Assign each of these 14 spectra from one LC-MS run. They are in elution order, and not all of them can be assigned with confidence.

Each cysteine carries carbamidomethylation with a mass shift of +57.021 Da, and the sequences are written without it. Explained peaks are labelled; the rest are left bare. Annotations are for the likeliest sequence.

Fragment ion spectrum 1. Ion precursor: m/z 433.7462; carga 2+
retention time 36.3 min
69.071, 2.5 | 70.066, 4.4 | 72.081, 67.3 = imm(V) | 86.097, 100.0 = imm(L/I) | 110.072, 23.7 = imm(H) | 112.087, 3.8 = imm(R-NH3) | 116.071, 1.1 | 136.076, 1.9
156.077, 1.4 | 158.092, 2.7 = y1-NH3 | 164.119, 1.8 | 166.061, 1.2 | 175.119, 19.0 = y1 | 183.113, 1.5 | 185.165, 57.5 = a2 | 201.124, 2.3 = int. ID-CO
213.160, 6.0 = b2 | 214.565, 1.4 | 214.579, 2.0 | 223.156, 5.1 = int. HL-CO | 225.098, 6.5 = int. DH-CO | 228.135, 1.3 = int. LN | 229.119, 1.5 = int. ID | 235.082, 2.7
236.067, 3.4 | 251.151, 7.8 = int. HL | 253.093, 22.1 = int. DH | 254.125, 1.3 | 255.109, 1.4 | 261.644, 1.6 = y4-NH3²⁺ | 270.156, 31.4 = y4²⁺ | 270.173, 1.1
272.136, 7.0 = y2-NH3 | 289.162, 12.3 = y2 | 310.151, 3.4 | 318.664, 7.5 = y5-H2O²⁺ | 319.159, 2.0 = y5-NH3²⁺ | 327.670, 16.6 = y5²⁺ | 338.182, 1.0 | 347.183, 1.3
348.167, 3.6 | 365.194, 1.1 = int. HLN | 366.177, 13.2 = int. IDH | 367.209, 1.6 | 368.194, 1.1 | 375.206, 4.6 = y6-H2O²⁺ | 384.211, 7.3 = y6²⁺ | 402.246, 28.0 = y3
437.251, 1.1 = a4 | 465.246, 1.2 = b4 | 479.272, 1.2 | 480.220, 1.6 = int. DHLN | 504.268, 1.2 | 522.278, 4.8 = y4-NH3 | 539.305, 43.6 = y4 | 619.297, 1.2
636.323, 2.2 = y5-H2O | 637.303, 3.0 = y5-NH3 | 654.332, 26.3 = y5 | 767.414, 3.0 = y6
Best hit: VIDHLNR
Match confidence: secure, 99%

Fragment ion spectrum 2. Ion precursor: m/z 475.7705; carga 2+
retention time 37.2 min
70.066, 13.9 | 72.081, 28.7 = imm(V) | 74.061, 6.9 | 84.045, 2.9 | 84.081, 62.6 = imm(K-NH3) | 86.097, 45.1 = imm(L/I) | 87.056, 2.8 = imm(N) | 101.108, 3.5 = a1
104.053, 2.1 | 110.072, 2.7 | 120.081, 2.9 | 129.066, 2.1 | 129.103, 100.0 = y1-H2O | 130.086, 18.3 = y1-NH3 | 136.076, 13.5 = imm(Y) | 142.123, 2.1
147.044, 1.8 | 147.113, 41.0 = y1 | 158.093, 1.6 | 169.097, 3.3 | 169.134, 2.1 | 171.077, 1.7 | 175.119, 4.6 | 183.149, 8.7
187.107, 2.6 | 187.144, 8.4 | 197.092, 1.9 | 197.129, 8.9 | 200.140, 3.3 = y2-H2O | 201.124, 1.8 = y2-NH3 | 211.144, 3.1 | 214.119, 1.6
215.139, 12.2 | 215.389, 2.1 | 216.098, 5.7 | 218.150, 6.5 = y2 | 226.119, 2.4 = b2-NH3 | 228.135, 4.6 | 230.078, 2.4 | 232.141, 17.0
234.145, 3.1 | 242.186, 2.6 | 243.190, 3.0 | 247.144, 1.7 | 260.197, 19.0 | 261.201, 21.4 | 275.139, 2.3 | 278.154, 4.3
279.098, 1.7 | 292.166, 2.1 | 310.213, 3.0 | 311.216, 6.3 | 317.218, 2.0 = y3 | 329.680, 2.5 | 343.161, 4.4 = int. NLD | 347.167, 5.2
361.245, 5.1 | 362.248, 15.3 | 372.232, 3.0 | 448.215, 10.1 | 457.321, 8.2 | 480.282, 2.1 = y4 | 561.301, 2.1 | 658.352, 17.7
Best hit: KNLDYVAK
Match confidence: secure, 99%

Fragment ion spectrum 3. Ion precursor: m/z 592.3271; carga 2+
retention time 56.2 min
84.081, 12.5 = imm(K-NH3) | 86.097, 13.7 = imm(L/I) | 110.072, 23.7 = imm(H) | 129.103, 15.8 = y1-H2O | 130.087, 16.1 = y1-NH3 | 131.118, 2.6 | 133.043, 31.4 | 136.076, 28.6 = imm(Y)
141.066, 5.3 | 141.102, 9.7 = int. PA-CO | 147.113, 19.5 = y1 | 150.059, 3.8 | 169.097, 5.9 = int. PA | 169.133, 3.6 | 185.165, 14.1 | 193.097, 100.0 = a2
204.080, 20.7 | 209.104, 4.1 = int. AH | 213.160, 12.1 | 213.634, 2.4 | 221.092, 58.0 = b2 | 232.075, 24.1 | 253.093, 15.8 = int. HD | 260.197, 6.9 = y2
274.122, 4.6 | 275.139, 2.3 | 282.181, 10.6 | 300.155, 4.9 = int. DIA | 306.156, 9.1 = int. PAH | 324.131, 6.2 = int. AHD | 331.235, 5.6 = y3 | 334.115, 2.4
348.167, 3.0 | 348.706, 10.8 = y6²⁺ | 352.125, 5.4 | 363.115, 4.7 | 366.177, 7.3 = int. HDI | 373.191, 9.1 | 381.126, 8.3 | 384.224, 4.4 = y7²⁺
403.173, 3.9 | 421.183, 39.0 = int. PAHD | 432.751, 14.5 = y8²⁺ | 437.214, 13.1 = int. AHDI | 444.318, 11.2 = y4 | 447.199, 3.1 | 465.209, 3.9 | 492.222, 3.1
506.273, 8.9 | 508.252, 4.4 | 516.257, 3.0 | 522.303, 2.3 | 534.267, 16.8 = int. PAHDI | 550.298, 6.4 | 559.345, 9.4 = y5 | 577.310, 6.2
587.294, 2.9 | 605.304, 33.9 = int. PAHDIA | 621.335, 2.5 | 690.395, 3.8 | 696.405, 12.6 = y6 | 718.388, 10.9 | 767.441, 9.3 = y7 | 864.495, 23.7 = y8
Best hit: GYVPAHDIALK
Match confidence: secure, 99%

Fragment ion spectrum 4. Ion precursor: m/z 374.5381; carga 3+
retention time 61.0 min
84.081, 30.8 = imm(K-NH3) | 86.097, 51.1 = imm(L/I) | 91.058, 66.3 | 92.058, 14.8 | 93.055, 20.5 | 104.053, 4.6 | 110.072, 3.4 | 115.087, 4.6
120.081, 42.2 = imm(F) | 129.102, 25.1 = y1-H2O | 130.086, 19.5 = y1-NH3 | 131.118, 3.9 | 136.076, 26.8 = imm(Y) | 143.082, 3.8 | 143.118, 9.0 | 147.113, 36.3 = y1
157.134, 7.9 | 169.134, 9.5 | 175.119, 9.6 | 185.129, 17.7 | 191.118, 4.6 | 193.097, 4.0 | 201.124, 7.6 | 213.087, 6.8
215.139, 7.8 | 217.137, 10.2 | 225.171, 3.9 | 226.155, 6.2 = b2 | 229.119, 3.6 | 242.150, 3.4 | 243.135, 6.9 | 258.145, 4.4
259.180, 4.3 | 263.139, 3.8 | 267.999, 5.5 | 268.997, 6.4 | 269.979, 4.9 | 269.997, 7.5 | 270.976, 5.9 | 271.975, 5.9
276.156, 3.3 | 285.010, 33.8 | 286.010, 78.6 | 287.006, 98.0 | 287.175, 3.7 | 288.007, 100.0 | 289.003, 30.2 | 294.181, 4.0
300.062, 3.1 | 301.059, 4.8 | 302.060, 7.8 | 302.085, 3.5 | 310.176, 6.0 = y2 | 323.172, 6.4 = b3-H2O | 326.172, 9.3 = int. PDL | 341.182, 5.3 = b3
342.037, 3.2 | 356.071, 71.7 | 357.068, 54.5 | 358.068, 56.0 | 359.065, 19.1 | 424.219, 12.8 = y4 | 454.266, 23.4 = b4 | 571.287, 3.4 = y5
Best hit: KPDLPFGGYK
Match confidence: secure, 99%

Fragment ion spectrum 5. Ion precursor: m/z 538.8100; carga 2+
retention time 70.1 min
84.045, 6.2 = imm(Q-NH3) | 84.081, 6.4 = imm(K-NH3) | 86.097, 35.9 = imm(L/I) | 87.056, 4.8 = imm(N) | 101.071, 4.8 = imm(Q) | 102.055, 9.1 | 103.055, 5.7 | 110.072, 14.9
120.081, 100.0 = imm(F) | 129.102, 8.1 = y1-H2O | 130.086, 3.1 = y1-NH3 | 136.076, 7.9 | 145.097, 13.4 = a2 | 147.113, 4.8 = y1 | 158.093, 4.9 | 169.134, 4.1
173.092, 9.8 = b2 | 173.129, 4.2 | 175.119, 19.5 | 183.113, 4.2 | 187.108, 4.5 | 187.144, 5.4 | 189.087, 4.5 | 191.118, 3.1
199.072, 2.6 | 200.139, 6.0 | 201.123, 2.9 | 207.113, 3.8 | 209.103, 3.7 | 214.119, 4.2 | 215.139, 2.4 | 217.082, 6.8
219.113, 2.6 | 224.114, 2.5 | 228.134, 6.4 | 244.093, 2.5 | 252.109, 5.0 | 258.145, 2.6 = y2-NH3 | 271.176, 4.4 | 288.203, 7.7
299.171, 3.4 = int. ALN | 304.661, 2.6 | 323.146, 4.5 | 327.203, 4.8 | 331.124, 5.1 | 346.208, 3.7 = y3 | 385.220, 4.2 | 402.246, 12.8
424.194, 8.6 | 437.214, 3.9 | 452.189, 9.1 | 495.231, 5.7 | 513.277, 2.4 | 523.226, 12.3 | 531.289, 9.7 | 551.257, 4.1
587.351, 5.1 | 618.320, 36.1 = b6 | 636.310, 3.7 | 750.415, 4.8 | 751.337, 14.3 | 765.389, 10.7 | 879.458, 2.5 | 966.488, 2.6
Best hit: TAFALNIAQK
Match confidence: probable, 90%
Further peaks fit a co-eluting peptide: AENHAIDVFSENLR [z=3] - y1 175.12, y2 288.20, y3 402.25, b4 452.19, b5 523.23, y4 531.29, b6 636.31, b7 751.34, y6 765.39

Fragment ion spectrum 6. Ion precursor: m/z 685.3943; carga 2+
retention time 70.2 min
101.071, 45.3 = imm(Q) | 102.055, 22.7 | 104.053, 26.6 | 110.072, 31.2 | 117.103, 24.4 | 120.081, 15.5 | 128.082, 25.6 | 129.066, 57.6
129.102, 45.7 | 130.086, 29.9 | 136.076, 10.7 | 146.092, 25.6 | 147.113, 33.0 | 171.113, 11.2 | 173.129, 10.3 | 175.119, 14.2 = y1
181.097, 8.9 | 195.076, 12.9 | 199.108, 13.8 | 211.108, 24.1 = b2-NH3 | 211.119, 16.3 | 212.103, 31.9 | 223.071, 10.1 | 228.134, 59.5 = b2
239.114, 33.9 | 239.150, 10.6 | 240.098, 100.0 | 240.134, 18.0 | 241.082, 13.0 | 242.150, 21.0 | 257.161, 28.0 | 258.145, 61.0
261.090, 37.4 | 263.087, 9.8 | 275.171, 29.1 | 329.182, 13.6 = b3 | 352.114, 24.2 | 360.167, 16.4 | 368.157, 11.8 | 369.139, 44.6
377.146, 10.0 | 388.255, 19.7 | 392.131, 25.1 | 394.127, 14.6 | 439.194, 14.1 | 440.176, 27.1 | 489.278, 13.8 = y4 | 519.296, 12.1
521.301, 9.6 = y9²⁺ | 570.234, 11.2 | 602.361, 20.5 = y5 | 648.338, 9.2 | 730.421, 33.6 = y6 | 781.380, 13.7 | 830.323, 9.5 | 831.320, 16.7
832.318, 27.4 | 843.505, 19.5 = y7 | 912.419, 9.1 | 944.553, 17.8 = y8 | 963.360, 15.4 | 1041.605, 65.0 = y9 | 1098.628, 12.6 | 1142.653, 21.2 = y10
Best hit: VQTPTIQLVNTR
Match confidence: secure, 99%

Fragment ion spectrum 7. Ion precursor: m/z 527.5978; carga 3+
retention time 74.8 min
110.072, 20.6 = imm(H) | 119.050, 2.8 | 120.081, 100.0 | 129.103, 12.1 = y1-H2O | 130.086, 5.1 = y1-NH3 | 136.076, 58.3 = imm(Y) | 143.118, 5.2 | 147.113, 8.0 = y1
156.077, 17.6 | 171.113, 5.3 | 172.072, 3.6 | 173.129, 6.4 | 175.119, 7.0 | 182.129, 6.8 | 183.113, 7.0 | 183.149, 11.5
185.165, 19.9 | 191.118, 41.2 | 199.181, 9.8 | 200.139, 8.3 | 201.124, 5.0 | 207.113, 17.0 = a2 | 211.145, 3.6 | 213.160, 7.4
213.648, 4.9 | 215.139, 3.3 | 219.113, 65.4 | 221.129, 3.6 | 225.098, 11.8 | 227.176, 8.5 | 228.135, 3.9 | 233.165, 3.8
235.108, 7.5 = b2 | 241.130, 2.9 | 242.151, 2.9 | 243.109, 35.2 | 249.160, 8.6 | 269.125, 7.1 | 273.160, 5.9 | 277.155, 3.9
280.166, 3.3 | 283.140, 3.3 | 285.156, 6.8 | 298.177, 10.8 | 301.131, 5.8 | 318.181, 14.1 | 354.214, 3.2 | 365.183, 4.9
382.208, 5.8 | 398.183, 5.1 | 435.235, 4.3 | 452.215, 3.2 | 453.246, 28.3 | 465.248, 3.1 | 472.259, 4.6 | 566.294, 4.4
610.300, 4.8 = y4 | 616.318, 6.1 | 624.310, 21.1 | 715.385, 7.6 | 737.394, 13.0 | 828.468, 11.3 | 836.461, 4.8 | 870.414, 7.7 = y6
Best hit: AYLYSLPYHYYK
Match confidence: probable, 90%

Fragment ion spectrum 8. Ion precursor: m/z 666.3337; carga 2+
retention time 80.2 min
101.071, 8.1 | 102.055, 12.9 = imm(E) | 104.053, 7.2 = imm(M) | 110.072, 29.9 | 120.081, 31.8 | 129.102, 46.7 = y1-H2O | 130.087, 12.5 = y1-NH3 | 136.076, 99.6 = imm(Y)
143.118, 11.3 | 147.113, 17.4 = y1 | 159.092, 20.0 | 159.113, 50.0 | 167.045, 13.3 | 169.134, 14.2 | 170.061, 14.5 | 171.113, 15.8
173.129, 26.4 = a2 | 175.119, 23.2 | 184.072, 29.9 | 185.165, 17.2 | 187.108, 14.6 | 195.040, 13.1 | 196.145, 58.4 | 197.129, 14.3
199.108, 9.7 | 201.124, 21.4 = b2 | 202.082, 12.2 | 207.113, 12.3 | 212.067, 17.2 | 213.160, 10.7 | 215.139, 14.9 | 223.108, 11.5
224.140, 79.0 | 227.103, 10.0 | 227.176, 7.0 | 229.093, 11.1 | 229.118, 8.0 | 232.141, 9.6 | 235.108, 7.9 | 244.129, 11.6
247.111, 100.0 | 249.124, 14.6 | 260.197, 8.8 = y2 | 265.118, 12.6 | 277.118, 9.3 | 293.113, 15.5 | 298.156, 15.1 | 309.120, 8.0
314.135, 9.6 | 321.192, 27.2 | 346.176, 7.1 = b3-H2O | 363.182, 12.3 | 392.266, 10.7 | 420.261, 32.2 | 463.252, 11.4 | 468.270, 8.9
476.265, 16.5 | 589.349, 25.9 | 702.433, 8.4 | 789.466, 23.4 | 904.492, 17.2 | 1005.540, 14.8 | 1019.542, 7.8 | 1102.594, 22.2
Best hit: ISYAYEMDVLK
Match confidence: probable, 90%

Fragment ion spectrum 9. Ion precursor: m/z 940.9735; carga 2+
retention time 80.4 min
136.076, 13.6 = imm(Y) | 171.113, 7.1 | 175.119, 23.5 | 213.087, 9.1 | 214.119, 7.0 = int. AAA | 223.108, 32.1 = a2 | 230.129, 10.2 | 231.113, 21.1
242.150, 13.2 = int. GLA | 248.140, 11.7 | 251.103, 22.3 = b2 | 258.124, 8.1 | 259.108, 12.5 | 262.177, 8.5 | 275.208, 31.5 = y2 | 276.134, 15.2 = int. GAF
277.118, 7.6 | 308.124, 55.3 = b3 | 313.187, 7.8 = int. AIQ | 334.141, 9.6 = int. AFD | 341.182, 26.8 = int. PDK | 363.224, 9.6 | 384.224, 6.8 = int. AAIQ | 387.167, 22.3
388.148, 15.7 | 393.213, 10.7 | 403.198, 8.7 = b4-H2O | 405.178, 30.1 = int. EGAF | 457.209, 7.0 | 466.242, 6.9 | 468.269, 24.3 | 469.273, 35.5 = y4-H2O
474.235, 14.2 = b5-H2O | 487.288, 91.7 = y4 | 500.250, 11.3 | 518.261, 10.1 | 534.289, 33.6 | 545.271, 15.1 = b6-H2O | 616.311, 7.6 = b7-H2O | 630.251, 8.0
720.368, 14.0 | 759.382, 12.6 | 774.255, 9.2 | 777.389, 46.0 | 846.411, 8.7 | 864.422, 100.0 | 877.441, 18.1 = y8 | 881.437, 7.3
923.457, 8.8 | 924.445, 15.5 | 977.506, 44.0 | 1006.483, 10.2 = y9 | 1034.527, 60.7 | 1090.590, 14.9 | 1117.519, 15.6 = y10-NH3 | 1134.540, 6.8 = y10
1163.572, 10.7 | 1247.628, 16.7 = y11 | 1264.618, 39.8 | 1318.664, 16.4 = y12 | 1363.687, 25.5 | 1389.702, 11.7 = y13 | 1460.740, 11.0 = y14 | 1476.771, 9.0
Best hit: SYGLAAAIQEGAFDPDKK
Match confidence: secure, 99%

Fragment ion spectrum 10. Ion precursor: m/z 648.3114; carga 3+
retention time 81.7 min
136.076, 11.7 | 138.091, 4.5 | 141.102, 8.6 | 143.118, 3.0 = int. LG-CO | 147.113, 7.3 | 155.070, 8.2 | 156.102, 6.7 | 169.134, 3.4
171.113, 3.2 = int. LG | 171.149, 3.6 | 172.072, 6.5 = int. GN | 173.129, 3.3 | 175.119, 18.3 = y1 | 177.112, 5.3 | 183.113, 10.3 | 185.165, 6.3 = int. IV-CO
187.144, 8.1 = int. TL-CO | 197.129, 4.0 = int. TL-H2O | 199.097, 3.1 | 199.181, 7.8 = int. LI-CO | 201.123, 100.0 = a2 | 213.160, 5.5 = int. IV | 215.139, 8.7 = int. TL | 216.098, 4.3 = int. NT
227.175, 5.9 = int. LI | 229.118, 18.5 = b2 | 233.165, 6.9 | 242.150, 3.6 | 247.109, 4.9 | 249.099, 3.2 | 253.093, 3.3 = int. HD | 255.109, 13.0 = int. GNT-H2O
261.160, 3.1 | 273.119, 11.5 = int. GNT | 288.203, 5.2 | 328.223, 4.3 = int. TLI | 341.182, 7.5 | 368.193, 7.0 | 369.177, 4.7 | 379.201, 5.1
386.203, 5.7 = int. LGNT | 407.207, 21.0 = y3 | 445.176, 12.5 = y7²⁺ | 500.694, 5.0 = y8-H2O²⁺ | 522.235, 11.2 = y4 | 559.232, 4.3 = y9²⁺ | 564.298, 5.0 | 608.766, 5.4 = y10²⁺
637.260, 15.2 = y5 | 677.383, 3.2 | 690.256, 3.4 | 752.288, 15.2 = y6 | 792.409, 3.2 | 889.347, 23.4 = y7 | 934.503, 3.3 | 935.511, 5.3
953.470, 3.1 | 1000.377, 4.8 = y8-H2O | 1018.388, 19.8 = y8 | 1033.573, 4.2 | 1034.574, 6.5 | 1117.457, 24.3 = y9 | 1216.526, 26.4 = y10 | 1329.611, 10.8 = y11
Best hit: DLGNTLIVVEHDDDTMR
Match confidence: secure, 99%

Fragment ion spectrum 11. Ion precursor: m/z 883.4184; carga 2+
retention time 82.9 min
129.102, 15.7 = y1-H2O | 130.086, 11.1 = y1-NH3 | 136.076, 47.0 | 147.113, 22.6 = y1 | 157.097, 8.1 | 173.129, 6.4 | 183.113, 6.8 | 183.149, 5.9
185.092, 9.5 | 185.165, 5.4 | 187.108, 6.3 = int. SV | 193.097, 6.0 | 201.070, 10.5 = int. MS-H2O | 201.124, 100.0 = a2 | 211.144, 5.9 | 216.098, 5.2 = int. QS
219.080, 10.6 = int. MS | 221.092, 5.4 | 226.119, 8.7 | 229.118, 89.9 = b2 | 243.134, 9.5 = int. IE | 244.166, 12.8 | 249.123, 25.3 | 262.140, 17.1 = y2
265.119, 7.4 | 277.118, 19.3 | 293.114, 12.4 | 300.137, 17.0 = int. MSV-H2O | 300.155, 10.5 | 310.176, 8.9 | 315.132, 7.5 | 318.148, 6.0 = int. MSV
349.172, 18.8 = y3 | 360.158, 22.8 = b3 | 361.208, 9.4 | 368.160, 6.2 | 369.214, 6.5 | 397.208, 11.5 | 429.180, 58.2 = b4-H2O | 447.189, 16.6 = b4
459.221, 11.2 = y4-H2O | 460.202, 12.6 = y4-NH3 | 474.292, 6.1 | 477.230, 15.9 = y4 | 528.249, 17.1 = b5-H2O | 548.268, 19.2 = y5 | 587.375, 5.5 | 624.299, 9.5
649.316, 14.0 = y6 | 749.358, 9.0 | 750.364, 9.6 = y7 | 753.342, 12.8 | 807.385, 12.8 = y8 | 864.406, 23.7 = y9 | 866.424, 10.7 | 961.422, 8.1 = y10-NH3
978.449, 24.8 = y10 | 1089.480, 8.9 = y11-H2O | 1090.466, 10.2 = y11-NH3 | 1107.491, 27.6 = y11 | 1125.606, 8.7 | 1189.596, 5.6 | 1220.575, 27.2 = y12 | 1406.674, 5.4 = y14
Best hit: DIMSVIENGGTTAQSDK
Match confidence: favoured, 65%
Could also be: DLMSVIENGGTTAQSDK - outside chance, 35%
I/L variants: identical fragment masses.

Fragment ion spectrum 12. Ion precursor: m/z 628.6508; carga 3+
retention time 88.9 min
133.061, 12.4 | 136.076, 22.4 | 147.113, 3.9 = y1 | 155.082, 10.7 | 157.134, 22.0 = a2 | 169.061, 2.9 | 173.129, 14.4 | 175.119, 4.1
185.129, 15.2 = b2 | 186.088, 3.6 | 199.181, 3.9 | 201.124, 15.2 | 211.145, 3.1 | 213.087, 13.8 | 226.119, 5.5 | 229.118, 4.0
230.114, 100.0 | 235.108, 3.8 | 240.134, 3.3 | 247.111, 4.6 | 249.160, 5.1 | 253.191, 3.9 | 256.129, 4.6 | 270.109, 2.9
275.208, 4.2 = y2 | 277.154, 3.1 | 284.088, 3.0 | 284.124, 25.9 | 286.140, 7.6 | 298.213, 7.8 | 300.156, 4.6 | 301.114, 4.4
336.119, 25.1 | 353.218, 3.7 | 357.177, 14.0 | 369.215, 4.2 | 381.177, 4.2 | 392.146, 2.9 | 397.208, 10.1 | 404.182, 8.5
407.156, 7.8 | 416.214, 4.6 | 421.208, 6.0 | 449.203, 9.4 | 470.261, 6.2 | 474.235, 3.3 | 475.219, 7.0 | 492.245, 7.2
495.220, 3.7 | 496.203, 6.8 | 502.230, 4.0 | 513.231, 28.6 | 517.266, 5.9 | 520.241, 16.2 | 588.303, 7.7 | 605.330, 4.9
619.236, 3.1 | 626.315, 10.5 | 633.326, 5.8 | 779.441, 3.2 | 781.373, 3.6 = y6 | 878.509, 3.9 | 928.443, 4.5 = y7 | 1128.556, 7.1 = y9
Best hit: AIGQDATVSLFDEFDKK
Match confidence: probable, 90%

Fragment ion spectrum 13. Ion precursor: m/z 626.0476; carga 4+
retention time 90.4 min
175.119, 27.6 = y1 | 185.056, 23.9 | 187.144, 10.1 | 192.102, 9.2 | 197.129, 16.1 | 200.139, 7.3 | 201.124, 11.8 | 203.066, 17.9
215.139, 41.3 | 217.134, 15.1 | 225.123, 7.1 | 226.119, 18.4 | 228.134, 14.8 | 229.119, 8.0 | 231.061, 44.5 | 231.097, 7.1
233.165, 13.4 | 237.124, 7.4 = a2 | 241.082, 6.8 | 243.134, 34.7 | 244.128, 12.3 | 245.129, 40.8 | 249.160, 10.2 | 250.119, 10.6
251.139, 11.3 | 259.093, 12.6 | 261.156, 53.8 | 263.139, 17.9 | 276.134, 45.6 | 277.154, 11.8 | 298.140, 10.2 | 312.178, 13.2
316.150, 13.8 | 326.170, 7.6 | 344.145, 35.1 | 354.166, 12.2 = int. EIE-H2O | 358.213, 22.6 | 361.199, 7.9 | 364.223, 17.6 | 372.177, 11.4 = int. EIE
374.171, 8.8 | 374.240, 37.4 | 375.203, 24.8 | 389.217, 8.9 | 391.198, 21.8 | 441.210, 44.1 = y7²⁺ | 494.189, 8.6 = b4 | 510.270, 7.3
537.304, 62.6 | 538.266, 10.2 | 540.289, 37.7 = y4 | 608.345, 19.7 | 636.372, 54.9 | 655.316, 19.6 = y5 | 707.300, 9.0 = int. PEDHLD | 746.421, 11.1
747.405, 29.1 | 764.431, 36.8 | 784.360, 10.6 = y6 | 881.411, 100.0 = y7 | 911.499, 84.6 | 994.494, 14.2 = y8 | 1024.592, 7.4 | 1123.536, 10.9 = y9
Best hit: YTNDLGTEIEEIEIPEDHLDR
Match confidence: probable, 90%

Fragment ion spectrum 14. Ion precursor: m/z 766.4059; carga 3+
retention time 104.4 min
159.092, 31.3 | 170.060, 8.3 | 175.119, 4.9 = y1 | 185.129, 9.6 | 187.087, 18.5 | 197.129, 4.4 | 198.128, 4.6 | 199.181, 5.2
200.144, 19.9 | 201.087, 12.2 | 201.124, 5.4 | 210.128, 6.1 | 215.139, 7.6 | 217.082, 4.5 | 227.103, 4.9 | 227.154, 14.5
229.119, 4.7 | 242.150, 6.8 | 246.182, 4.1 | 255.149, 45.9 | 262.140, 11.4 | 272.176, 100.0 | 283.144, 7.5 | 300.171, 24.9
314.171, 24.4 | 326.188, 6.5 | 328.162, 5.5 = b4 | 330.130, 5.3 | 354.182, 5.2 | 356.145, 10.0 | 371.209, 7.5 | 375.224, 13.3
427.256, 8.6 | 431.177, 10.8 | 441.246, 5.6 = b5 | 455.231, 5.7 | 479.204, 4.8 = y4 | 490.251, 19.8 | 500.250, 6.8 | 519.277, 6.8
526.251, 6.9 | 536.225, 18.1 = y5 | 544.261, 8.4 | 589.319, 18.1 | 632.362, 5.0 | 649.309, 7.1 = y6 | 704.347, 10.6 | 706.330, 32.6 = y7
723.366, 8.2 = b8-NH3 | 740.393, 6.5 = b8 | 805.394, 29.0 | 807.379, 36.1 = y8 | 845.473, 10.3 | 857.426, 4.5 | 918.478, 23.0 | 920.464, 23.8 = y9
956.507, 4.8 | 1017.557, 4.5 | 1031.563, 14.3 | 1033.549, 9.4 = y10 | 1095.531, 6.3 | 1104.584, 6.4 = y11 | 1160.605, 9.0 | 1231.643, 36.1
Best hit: AAANIGLEPEQVAIITGIGCSGR
Match confidence: secure, 99%

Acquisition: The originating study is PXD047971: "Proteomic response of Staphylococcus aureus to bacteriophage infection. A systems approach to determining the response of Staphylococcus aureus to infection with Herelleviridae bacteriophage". The sample comes from Staphylococcus aureus. The sample was digested using trypsin. Data were collected on Q Exactive HF.